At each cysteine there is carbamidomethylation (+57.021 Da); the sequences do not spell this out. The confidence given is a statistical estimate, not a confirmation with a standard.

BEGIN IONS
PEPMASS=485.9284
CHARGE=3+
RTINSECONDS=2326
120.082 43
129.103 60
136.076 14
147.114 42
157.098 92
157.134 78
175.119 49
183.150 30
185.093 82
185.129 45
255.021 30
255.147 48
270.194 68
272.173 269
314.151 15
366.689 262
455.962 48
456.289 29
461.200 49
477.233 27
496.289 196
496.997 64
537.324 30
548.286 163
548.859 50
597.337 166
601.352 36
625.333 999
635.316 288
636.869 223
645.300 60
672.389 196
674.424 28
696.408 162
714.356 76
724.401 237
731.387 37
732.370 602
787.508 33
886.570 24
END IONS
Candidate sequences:
1. RLPEEVPSFQ(deam)PR (confidence 99%)
Modifications: deamidation on Q10
Elemental formula: C65H102N18O20
Calculated mass: 1454.7518 Da
Intensity explained: 75%
From protein: Villin-like protein (VILL, O15195)
Protein's organism: Homo sapiens
Measured neutral mass: 1454.763 Da
Order not fixed by the main ion series: R1-L2, P3-E4, F9-Q10
Marked peaks:
- immonium F, 120.082
- int PS-CO, 157.098
- y1+, 175.119
- int PS, 185.093
- y2-NH3+, 255.147
- b2+, 270.194
- y2+, 272.173
- y6++, 366.689
- b4+, 496.289
- y4+, 548.286
- a5+, 597.337
- b5+, 625.333
- y5+, 635.316
- a6+, 696.408
- y6-H2O+, 714.356
- b6+, 724.401
- y6+, 732.370

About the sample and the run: The sample was obtained from Homo sapiens. Protein digestion was performed with trypsin. How were the ions fragmented? By HCD.